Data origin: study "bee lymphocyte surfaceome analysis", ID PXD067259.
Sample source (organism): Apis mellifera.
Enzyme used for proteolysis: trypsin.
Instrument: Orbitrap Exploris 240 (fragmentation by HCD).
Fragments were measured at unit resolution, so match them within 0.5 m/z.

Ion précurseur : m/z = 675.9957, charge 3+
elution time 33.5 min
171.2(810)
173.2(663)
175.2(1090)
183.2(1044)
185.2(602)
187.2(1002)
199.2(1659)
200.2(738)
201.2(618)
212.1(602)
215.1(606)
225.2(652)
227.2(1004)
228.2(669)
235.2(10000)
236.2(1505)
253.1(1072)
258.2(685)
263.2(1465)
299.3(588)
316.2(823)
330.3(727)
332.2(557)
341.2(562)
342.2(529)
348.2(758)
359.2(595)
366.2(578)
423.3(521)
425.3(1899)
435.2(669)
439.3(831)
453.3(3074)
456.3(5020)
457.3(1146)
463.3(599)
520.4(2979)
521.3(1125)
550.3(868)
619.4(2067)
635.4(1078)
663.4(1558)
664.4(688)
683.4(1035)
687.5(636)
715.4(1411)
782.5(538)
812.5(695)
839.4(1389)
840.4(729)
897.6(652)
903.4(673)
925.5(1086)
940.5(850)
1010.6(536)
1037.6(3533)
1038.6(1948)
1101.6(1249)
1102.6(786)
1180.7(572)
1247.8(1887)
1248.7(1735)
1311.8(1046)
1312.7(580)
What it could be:
- YVSLDHPIPTGYYPTM[+15.9949]R, probability 99%
Calculated mass: 2024.9666 Da
Precursor mass error: -0.7 ppm
Explained intensity: 39%
Bonds covered: 11 of 16
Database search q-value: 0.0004
Observed mass: 2024.965 Da
Specificity: one end was not made by the enzyme
Order taken from the database: Y1-V2, S3-L4, D5-H6, P9-T10, T15-M16
Fragment annotation:
  175.2 y1
  423.3 y3
  212.1 y3(2+)
  520.4 y4
  683.4 y5
  903.4 y7
  1101.6 y9
  1311.8 y11
  782.5 y13(2+)
  263.2 b2
  715.4 b6
  812.5 b7
  925.5 b8
  1180.7 b11
  332.2 b3-18
  663.4 b12-18(2+)
  235.2 a2
  550.3 a5
  687.5 a6
  521.3 y4 isotope
  1102.6 y9 isotope
  1312.7 y11 isotope